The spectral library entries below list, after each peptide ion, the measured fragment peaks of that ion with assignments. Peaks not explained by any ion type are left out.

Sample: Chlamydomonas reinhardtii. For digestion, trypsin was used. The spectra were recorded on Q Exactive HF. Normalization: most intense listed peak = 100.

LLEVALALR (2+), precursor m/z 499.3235
175.120	3	y1
199.181	10	a2
227.175	7	b2
288.204	2	y2
359.241	2	y3
472.322	4	y4
543.360	27	y5
771.472	100	y7
884.558	7	y8
Conf.: 85%
Close rivals: LLVEALALR (confidence 15%)